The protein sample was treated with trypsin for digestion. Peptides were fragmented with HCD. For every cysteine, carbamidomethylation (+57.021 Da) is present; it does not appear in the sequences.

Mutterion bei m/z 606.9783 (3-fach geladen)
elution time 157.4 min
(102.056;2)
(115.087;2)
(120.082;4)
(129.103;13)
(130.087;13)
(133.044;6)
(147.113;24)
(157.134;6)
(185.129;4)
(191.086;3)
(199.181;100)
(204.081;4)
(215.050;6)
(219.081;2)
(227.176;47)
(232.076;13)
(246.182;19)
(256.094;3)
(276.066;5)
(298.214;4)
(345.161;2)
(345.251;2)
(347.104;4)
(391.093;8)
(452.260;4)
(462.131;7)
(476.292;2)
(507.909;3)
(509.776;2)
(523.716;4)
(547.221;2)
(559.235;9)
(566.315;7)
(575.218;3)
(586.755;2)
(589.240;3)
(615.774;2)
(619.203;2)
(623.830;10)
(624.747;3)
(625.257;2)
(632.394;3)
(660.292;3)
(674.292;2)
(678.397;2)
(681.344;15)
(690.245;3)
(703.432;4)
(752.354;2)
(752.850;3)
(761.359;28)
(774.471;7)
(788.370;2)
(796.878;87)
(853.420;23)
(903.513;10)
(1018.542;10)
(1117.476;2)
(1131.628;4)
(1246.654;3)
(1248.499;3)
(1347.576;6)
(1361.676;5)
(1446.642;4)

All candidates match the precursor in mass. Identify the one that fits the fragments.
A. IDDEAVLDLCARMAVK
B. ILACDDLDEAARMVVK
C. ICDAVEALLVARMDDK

Chosen: B (ILACDDLDEAARMVVK).

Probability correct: 99%
Annotation: {"imm(E)": 102.056, "y1-H2O": 129.103, "y1-NH3": 130.087, "imm(C(cam))": 133.044, "y1": 147.113, "int(LA-CO)": 157.134, "int(LA)": 185.129, "a2": 199.181, "int(AC-CO)": 204.081, "b2": 227.176, "int(AC)": 232.076, "y2": 246.182, "int(CD)": 276.066, "b3": 298.214, "int(LAC)": 345.161, "y3": 345.251, "int(ACD)": 347.104, "int(CDD)": 391.093, "y8++": 452.260, "int(ACDD)": 462.131, "y4": 476.292, "y13+++": 507.909, "y9++": 509.776, "y10++": 566.315, "y11++": 623.830, "y5": 632.394, "y12++": 681.344, "y6": 703.432, "y13-H2O++": 752.354, "y13-NH3++": 752.850, "y13++": 761.359, "y7": 774.471, "y14-NH3++": 788.370, "y14++": 796.878, "y15++": 853.420, "y8": 903.513, "y9": 1018.542, "y10": 1131.628, "y11": 1246.654, "y12": 1361.676}